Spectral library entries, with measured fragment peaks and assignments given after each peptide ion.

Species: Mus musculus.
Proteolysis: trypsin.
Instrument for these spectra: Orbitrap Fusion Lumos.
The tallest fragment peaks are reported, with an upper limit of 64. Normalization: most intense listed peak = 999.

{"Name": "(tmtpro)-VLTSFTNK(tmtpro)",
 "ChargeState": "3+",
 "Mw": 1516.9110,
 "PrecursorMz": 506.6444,
 "productMz": [110.071, 120.080, 136.075, 153.065, 171.076, 175.119, 176.107, 194.647, 207.112, 221.128, 230.170, 231.112, 232.176, 249.123, 305.214, 321.208, 323.224, 373.255, 376.287, 388.287, 392.246, 393.249, 403.279, 404.282, 406.262, 418.298, 420.241, 450.316, 451.319, 461.304, 472.323, 478.338, 489.371, 503.350, 517.366, 546.352, 548.335, 549.283, 552.367, 565.362, 574.387, 576.330, 590.418, 600.403, 609.382, 618.413, 634.371, 643.409, 649.383, 661.418, 662.367, 666.410, 669.424, 676.393, 677.450, 687.435, 705.445, 738.424, 775.450, 779.497, 824.518, 834.503, 852.513, 908.538],
 "abundance": [134, 881, 109, 34, 50, 74, 38, 41, 103, 42, 180, 31, 41, 42, 430, 37, 75, 52, 221, 249, 41, 66, 39, 999, 44, 62, 39, 29, 641, 84, 90, 29, 33, 137, 532, 29, 135, 85, 65, 491, 64, 31, 33, 343, 99, 363, 37, 46, 54, 37, 90, 382, 161, 31, 75, 577, 422, 55, 31, 31, 61, 56, 70, 45],
 "ion": ["", "imm(F)", "", "", "", "", "", "", "", "int FT-CO", "", "int FT-H2O", "", "int FT", "cleaved tag", "", "", "", "a1", "", "", "", "", "b1", "", "", "", "", "y1", "", "", "", "a2", "", "b2", "", "y2-NH3", "", "", "y2", "", "", "a3", "b3-H2O", "", "b3", "", "", "y3-NH3", "", "", "y3", "", "", "a4", "b4-H2O", "b4", "", "", "", "a5", "b5-H2O", "b5", ""]}
Estimated confidence: almost certain, 99%